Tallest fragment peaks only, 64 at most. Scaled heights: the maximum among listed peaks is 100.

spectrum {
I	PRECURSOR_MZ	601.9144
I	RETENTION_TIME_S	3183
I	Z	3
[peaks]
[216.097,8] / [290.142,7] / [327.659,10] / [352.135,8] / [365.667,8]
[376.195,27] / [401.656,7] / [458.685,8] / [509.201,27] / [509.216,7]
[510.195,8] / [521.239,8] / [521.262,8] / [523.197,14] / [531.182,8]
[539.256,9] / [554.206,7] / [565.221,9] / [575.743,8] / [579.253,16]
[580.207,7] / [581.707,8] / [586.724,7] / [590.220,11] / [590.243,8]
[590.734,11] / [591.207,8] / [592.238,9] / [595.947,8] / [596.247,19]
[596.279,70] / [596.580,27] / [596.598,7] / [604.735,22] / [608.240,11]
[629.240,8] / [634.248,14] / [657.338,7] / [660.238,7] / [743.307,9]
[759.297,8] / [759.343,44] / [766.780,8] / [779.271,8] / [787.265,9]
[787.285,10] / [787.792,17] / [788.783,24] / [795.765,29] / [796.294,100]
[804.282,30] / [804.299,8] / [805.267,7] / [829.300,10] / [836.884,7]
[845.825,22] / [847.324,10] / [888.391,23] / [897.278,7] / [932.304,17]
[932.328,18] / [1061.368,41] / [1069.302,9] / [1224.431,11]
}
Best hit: LVSWYDNEYGYSNR + a calcium ion in place of two protons (+37.947 Da) (site open) - 90%
Neutral mass: 1802.721 Da
What each peak is:
ion	m/z
y3	376.20
y4-H2O	521.24
y4	539.26
y5-NH3	579.25
precursor-NH3+++	596.25
y5	596.28
precursor-NH3+++ M+1	596.58
y6	759.34
y12-H2O++	787.29
y12-H2O++ M+1	787.79
y12++	796.29
y13++	845.83
y7	888.39

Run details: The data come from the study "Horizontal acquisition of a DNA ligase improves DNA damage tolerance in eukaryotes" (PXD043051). Organism: Adineta vaga. Conditions of this sample: material: whole animal soluble protein extract. Peptides were produced with trypsin as the protease. Analysis was carried out on timsTOF Pro.